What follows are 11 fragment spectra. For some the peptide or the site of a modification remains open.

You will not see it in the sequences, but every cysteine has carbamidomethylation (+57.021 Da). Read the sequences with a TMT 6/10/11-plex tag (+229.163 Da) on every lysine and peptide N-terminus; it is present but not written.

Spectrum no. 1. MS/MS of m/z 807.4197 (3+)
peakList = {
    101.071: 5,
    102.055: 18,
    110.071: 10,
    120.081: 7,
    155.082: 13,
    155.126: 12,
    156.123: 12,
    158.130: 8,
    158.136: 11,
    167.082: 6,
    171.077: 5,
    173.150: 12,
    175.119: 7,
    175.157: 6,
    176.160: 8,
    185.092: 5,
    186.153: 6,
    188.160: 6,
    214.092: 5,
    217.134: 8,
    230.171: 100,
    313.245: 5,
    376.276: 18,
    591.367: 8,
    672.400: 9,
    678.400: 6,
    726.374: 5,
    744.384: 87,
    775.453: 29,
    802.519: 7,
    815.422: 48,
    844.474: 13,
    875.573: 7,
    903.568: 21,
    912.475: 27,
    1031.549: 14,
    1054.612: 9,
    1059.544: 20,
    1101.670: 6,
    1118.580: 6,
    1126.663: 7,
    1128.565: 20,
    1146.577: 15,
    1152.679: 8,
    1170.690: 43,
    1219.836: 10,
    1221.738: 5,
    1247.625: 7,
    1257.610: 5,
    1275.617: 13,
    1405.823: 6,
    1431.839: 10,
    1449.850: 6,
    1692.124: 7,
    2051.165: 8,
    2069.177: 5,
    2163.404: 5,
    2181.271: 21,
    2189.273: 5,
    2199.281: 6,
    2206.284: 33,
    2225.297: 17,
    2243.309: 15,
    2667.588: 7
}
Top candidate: SQKTPTS(+79.97)PLS(+79.97)PSSQK
Confidence: 98%
Elemental formula: C90[13C]12H175N22[15N]3O37P2 | Explained intensity: 30% | Bond coverage: 7 of 14 | Order not shown by the fragments: S1-K3, P5-T6, S7-S10, S13-Q14
Annotated peaks: 376.276 y1, 591.367 y3, 678.400 y4, 775.453 y5, 802.519 b3, 903.568 b4, 1101.670 b6, 844.474 y6-H3PO4, 1054.612 y8-H3PO4, 1170.690 b7-H3PO4, 875.573 a4, 101.071 immonium Q, 230.171 cleaved tag

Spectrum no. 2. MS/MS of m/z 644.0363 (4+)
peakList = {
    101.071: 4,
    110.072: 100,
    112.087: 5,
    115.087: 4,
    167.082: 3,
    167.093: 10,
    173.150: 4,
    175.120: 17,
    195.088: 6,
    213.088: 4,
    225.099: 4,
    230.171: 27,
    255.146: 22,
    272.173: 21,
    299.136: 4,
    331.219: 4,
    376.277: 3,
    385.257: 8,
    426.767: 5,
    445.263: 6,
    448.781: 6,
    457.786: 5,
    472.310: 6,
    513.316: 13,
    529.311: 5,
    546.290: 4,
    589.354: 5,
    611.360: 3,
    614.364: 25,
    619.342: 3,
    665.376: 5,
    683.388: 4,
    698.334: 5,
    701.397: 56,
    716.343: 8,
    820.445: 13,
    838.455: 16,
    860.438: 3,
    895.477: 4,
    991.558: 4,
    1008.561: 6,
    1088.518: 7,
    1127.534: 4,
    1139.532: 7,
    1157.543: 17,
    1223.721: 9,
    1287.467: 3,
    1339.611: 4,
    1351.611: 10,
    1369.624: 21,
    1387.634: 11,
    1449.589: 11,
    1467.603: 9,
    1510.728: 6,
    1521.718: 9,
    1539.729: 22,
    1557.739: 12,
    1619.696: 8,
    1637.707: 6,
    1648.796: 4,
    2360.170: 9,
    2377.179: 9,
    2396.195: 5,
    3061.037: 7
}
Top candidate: TNSS(+79.97)DSERS(+79.97)PDLGHSTQIPR
Confidence: 40%
Competing matches: TNS(+79.97)SDSERS(+79.97)PDLGHSTQIPR (40%); TNSSDS(+79.97)ERS(+79.97)PDLGHSTQIPR (20%)
The peaks do not settle the modification site.
Annotated peaks (first sequence): 175.120 y1, 272.173 y2, 385.257 y3, 513.316 y4, 614.364 y5, 701.397 y6, 838.455 y7, 895.477 y8, 1008.561 y9, 1387.634 y12, 331.219 b1, 445.263 b2, 255.146 y2-NH3, 683.388 y6-H2O, 820.445 y7-H2O, 1369.624 y12-H2O, 716.343 b5-H3PO4, 1088.518 b8-H3PO4, 1467.603 b11-H3PO4, 1637.707 b13-H3PO4, 167.093 GH-CO internal, 195.088 GH internal, 213.088 PD internal, 225.099 HS internal, 101.071 immonium Q, 110.072 immonium H, 112.087 immonium R-NH3, 230.171 cleaved tag

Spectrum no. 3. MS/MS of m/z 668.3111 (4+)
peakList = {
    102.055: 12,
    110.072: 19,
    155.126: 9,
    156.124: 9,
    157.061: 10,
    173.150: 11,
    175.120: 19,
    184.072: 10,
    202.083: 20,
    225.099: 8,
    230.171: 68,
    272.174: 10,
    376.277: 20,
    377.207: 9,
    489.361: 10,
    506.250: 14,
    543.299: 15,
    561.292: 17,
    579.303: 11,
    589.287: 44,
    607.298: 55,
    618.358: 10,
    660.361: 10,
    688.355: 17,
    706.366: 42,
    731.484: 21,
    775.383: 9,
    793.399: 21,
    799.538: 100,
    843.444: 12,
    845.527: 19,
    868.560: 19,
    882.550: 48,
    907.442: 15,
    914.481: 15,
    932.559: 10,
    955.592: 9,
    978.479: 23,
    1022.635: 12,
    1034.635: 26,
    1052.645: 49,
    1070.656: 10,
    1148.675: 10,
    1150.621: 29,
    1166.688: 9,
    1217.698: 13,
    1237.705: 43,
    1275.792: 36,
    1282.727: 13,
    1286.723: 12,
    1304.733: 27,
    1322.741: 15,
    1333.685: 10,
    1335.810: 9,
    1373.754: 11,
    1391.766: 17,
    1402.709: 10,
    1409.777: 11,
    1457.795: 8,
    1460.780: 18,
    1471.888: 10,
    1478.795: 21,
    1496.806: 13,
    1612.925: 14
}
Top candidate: M(+15.99)ETVSNASSSS(+79.97)NPSS(+79.97)PGRIK
Confidence: 60%
Competing matches: M(+15.99)ETVSNASSS(+79.97)SNPSS(+79.97)PGRIK (15%); M(+15.99)ETVSNASS(+79.97)SSNPSS(+79.97)PGRIK (15%); M(+15.99)ETVSNAS(+79.97)SSSNPSS(+79.97)PGRIK (10%)
The peaks do not settle the modification site.
Annotated peaks (first sequence): 376.277 y1, 489.361 y2, 799.538 y5, 1150.621 y8, 377.207 b1, 506.250 b2, 607.298 b3, 706.366 b4, 793.399 b5, 907.442 b6, 978.479 b7, 868.560 y6-H3PO4, 955.592 y7-H3PO4, 1052.645 y8-H3PO4, 1166.688 y9-H3PO4, 1333.685 y10-H3PO4, 543.299 b3-CH4SO, 589.287 b3-H2O, 688.355 b4-H2O, 775.383 b5-H2O, 843.444 b6-CH4SO, 914.481 b7-CH4SO, 579.303 a3, 184.072 SN-H2O internal, 202.083 SN internal, 102.055 immonium E, 230.171 cleaved tag

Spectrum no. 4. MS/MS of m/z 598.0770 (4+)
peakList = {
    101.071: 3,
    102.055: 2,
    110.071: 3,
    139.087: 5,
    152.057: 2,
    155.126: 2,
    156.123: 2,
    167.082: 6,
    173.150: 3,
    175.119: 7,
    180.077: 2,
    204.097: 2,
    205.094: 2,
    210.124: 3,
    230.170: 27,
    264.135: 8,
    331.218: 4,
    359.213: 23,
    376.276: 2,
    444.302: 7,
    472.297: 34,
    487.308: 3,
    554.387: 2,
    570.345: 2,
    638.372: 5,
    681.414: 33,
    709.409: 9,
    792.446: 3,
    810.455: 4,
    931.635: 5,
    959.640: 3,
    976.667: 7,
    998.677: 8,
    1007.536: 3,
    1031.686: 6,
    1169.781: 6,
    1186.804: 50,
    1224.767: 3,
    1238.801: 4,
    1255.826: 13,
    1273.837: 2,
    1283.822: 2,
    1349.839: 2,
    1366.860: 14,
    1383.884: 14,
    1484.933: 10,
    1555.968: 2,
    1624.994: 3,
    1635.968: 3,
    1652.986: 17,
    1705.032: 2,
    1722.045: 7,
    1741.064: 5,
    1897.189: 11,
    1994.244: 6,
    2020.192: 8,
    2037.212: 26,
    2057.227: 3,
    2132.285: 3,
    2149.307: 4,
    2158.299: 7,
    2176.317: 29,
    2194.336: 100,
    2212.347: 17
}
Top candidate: EIPS(+79.97)ATQS(+79.97)PISKKR
Confidence: 98%
Elemental formula: C90[13C]12H178N23[15N]3O34P2 | Explained intensity: 38% | Bond coverage: 5 of 13 | Order not shown by the fragments: P3-S8, P9-I10, S11-K13
Annotated peaks: 175.119 y1, 976.667 y4, 1186.804 y6, 359.213 b1, 472.297 b2, 959.640 y4-NH3, 1169.781 y6-NH3, 1255.826 y7-H3PO4, 1383.884 y8-H3PO4, 1484.933 y9-H3PO4, 1555.968 y10-H3PO4, 1007.536 y13-NH3^2, 638.372 b4-H3PO4, 709.409 b5-H3PO4, 810.455 b6-H3PO4, 331.218 a1, 444.302 a2, 101.071 immonium Q, 102.055 immonium E, 230.170 cleaved tag

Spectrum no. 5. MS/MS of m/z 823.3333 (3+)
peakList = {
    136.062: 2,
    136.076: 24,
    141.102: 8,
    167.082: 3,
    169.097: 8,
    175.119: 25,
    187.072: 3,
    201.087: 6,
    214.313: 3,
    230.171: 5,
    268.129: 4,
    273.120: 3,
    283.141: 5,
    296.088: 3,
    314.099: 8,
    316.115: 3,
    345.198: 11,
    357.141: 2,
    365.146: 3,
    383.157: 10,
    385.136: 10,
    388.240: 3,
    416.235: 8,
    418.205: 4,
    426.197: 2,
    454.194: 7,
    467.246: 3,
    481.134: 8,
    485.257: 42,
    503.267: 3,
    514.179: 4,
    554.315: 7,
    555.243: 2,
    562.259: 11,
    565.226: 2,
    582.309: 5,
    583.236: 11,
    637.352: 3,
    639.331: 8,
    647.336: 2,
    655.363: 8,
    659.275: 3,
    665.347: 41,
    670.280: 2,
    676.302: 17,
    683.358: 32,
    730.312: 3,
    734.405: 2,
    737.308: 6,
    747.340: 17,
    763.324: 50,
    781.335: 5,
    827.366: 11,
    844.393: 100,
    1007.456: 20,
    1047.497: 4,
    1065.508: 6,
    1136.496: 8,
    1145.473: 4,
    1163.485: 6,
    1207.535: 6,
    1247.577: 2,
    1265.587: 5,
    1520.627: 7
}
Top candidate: DAS(+79.97)PTPS(+79.97)TDAEYPANGSGADR
Confidence: 60%
Competing matches: DAS(+79.97)PTPST(+79.97)DAEYPANGSGADR (35%)
The peaks do not settle the modification site.
Annotated peaks (first sequence): 175.119 y1, 418.205 y4, 562.259 y6, 676.302 y7, 747.340 y8, 844.393 y9, 1007.456 y10, 1136.496 y11, 1207.535 y12, 345.198 b1, 416.235 b2, 583.236 b3, 781.335 b5, 273.120 y2-NH3, 659.275 y7-NH3, 730.312 y8-NH3, 827.366 y9-NH3, 485.257 b3-H3PO4, 565.226 b3-H2O, 582.309 b4-H3PO4, 683.358 b5-H3PO4, 763.324 b5-H2O, 1163.485 b9-H3PO4, 388.240 a2, 555.243 a3, 141.102 PA-CO internal, 169.097 PA internal, 187.072 DA internal, 201.087 AE internal, 283.141 PAN internal, 316.115 DAE internal, 481.134 PS(+79.97)TD internal, 136.076 immonium Y, 230.171 cleaved tag

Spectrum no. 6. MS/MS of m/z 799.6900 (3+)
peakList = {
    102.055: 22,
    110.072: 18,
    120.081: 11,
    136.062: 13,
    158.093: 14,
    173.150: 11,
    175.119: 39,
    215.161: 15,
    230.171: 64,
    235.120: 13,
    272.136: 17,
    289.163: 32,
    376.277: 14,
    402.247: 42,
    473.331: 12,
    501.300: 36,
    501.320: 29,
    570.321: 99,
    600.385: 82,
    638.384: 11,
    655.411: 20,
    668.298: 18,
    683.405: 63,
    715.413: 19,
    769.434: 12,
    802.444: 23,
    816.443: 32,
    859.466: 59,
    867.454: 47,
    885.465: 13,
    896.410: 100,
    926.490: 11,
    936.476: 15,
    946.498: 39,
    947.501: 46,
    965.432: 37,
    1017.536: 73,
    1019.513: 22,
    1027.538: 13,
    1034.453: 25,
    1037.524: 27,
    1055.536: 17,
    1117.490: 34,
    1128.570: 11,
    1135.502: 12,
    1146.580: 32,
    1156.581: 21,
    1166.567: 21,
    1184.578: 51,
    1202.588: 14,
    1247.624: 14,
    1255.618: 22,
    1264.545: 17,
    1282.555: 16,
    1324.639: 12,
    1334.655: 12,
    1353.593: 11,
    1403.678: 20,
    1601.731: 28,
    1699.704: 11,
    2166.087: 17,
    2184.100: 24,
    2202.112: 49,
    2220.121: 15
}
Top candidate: RDS(+79.97)LDSS(+79.97)TEASGSDVVLGGR
Confidence: 50%
Competing matches: RDS(+79.97)LDS(+79.97)STEASGSDVVLGGR (40%)
The peaks do not settle the modification site.
Annotated peaks (first sequence): 175.119 y1, 289.163 y3, 402.247 y4, 501.320 y5, 600.385 y6, 715.413 y7, 802.444 y8, 859.466 y9, 946.498 y10, 1017.536 y11, 1146.580 y12, 1247.624 y13, 501.300 b2, 668.298 b3, 896.410 b5, 158.093 y1-NH3, 272.136 y3-NH3, 1128.570 y12-H2O, 1403.678 y15-H3PO4, 570.321 b3-H3PO4, 683.405 b4-H3PO4, 885.465 b6-H3PO4, 965.432 b6-H2O, 1282.555 b9-H3PO4, 1353.593 b10-H3PO4, 1699.704 b14-H3PO4, 102.055 immonium E, 230.171 cleaved tag, 947.501 y10 13C

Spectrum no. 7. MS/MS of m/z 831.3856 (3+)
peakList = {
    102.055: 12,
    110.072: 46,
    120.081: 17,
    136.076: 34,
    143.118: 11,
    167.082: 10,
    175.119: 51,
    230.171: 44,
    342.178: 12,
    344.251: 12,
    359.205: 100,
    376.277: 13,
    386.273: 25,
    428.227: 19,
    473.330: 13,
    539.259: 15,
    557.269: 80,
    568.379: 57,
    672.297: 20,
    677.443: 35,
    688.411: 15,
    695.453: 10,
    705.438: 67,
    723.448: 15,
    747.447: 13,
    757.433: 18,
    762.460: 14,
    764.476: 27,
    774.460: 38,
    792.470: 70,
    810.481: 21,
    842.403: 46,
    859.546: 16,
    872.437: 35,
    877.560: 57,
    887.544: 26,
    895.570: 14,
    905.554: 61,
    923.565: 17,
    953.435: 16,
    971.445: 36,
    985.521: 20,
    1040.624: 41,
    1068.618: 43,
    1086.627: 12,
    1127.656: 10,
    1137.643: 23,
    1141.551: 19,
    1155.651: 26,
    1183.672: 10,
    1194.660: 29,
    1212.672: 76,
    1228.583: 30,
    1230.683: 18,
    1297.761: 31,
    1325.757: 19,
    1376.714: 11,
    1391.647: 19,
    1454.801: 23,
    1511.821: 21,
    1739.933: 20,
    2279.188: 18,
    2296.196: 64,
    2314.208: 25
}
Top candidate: RIS(+79.97)HSLYSGIEGLDES(+79.97)PSR
Confidence: 60%
Competing matches: RISHS(+79.97)LYSGIEGLDES(+79.97)PSR (25%); RISHSLYS(+79.97)GIEGLDES(+79.97)PSR (10%)
The peaks do not settle the modification site.
Annotated peaks (first sequence): 175.119 y1, 359.205 y3, 386.273 b1, 342.178 y3-NH3, 428.227 y4-H3PO4, 557.269 y5-H3PO4, 672.297 y6-H3PO4, 842.403 y8-H3PO4, 971.445 y9-H3PO4, 1141.551 y11-H3PO4, 1228.583 y12-H3PO4, 1391.647 y13-H3PO4, 568.379 b3-H3PO4, 705.438 b4-H3PO4, 792.470 b5-H3PO4, 872.437 b5-H2O, 905.554 b6-H3PO4, 985.521 b6-H2O, 1068.618 b7-H3PO4, 1155.651 b8-H3PO4, 1212.672 b9-H3PO4, 1325.757 b10-H3PO4, 1454.801 b11-H3PO4, 1511.821 b12-H3PO4, 1739.933 b14-H3PO4, 102.055 immonium E, 110.072 immonium H, 136.076 immonium Y, 230.171 cleaved tag

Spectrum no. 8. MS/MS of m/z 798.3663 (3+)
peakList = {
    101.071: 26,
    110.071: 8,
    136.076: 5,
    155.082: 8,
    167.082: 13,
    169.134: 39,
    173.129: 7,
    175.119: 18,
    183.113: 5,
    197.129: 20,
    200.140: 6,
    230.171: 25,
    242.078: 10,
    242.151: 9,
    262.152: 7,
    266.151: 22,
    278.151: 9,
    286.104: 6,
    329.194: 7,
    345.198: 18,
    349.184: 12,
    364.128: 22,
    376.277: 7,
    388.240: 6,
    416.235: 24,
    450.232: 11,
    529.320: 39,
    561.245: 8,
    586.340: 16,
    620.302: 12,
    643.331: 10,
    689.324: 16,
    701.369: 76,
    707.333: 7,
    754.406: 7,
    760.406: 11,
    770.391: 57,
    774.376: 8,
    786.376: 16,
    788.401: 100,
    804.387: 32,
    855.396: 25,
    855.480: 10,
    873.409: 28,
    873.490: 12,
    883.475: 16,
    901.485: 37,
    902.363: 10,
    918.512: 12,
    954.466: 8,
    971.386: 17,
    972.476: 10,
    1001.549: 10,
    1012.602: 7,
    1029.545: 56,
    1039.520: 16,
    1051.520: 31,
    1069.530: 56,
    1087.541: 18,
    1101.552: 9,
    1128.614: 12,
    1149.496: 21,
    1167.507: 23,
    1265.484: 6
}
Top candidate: DALGDSLQVPVS(+79.97)PSS(+79.97)TTSSR
Confidence: 45%
Competing matches: DALGDSLQVPVS(+79.97)PSST(+79.97)TSSR (35%); DALGDSLQVPVS(+79.97)PS(+79.97)STTSSR (15%)
The peaks do not settle the modification site.
Annotated peaks (first sequence): 175.119 y1, 262.152 y2, 349.184 y3, 450.232 y4, 902.363 y8, 1265.484 y11, 345.198 b1, 416.235 b2, 529.320 b3, 586.340 b4, 701.369 b5, 788.401 b6, 901.485 b7, 1029.545 b8, 1128.614 b9, 620.302 y6-H3PO4, 707.333 y7-H3PO4, 804.387 y8-H3PO4, 971.386 y9-H3PO4, 1167.507 y11-H3PO4, 855.396 y16-H3PO4^2, 770.391 b6-H2O, 883.475 b7-H2O, 388.240 a2, 760.406 a6, 873.490 a7, 1001.549 a8, 169.134 VP-CO internal, 197.129 VP internal, 242.151 LQ internal, 364.128 PVS(+79.97) internal, 101.071 immonium Q, 230.171 cleaved tag

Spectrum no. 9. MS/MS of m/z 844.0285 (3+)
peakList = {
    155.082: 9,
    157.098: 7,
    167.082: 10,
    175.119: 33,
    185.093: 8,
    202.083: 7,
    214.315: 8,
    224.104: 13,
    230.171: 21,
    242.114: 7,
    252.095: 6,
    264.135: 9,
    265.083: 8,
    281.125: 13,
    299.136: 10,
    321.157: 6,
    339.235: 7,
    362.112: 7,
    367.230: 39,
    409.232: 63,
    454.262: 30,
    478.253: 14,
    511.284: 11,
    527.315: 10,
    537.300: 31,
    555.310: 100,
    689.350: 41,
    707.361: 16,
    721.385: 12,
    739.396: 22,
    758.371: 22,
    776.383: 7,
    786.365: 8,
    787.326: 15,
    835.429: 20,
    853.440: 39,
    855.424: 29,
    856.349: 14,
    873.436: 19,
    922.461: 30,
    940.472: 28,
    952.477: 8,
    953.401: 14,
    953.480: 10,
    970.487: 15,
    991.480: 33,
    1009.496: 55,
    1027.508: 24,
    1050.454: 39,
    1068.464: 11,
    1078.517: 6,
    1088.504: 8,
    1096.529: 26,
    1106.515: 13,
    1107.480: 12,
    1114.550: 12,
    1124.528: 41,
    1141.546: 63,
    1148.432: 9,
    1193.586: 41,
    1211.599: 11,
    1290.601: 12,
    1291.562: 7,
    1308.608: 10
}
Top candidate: HSTPSNSSNPSGPPS(+79.97)PNS(+79.97)PHR
Confidence: 85%
Competing matches: HSTPSNSSNPS(+79.97)GPPSPNS(+79.97)PHR (10%)
The peaks do not settle the modification site.
Elemental formula: C95[13C]4H155N32[15N]O41P2 | Explained intensity: 72% | Bond coverage: 12 of 20 | Order not shown by the fragments: P4-S5, P10-G12, P13-S15, P16-S18, P19-H20
Annotated peaks (first sequence): 175.119 y1, 409.232 y3, 787.326 y6, 1148.432 y9, 367.230 b1, 454.262 b2, 555.310 b3, 739.396 b5, 853.440 b6, 940.472 b7, 1027.508 b8, 1141.546 b9, 478.253 y4-H3PO4, 689.350 y6-H3PO4, 856.349 y7-H3PO4, 953.401 y8-H3PO4, 1050.454 y9-H3PO4, 1107.480 y10-H3PO4, 1291.562 y12-H3PO4, 537.300 b3-H2O, 721.385 b5-H2O, 835.429 b6-H2O, 922.461 b7-H2O, 1009.496 b8-H2O, 1124.528 b9-NH3, 1308.608 b11-NH3, 339.235 a1, 527.315 a3, 155.082 GP internal, 157.098 PS-CO internal, 167.082 PS-H2O internal, 185.093 PS internal, 202.083 SN internal, 224.104 PSG-H2O internal, 242.114 PSG internal, 281.125 PSN-H2O internal, 299.136 PSN internal, 362.112 PPS(+79.97) internal, 230.171 cleaved tag

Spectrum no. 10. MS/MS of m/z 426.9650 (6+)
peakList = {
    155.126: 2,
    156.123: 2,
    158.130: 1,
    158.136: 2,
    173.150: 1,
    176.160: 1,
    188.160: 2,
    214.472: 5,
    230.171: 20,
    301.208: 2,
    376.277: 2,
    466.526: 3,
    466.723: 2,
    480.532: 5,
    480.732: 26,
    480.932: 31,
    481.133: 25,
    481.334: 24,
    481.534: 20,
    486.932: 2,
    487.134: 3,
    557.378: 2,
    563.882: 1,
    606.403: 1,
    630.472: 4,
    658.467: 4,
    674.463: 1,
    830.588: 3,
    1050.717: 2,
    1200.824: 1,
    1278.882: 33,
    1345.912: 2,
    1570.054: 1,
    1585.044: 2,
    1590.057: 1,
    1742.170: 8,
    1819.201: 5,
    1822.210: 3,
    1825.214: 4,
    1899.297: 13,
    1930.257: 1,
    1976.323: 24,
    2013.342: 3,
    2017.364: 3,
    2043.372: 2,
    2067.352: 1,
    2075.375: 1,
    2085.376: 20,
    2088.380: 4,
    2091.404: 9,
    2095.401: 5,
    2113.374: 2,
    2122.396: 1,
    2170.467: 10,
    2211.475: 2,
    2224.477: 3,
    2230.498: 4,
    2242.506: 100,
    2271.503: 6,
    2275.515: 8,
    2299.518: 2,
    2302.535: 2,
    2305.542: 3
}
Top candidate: AKPVKASKPKK
Confidence: 90%
Elemental formula: C102[13C]24H220N22[15N]6O25 | Explained intensity: 17% | Bond coverage: 5 of 10 | Order not shown by the fragments: P3-K5, A6-K8, P9-K10
Annotated peaks: 376.277 y1, 830.588 y3, 1345.912 y6, 1899.297 y9, 301.208 b1, 658.467 b2, 630.472 a2, 1278.882 parent^2, 230.171 cleaved tag

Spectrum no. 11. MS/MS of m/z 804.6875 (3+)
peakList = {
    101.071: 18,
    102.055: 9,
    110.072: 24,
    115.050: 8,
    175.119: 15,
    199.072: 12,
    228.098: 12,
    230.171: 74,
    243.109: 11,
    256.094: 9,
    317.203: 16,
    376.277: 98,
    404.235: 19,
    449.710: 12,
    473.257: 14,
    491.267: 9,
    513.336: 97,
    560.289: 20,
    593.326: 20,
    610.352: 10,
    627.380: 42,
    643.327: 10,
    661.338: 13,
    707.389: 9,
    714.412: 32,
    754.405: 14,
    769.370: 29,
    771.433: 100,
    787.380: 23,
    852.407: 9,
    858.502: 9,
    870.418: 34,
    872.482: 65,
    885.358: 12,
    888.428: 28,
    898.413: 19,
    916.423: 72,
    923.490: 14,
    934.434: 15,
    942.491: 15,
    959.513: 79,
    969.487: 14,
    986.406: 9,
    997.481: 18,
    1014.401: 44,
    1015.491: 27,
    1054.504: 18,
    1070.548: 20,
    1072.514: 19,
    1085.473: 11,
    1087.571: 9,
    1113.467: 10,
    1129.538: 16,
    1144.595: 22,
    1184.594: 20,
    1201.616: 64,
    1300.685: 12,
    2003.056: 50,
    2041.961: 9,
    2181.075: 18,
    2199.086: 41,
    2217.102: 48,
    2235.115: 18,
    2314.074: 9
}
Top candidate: SSSS(+79.97)TGS(+79.97)EVGGQSTGSNHK
Confidence: 70%
Competing matches: SSSST(+79.97)GS(+79.97)EVGGQSTGSNHK (20%)
The peaks do not settle the modification site.
Annotated peaks (first sequence): 376.277 y1, 513.336 y2, 627.380 y3, 714.412 y4, 771.433 y5, 872.482 y6, 959.513 y7, 1087.571 y8, 1144.595 y9, 1201.616 y10, 1300.685 y11, 317.203 b1, 404.235 b2, 491.267 b3, 610.352 y3-NH3, 754.405 y5-NH3, 942.491 y7-NH3, 1070.548 y8-NH3, 1184.594 y10-NH3, 473.257 b3-H2O, 560.289 b4-H3PO4, 661.338 b5-H3PO4, 885.358 b7-H3PO4, 1014.401 b8-H3PO4, 1113.467 b9-H3PO4, 115.050 GG internal, 243.109 GGQ internal, 101.071 immonium Q, 102.055 immonium E, 110.072 immonium H, 230.171 cleaved tag

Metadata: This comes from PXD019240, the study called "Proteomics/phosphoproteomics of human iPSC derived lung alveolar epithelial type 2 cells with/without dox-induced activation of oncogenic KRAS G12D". Sample source (organism): Homo sapiens. Proteins were subjected to digestion with trypsin. Run on Q Exactive HF-X. Fragments with a clear isotope pattern were recalculated as singly charged ions.